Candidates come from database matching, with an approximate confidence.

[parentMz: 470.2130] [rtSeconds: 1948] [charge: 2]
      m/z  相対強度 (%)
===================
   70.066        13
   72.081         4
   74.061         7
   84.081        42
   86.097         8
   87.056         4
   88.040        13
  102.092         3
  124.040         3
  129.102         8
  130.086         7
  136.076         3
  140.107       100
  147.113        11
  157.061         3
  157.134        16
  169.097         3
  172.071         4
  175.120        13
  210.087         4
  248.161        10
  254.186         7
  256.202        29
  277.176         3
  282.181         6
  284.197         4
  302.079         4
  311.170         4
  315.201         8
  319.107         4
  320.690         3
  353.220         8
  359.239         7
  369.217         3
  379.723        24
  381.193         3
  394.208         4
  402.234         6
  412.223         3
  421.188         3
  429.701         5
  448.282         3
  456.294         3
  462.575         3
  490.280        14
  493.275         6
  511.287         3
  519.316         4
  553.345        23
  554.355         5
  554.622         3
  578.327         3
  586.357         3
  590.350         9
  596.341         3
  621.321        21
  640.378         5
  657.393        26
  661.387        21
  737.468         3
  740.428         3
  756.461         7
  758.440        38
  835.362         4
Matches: {"NGM(+15.99)MMK(+56.03)R": "40%"}
Measured neutral mass: 938.411 Da
Fragment ions: a(1) = 87.06, b(2) = 172.07, y(1) = 175.12, b(3)-NH3 = 302.08, b(3) = 319.11, y(2) = 359.24, y(3) = 490.28, y(4) = 621.32

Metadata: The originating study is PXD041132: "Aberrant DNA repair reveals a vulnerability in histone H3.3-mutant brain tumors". The sample material stems from Homo sapiens. Sample conditions: strain: U2OS; material: cells (histone gel bands from total extract). Proteins were proteolysed with trypsin. Acquired on Q Exactive HF with HCD.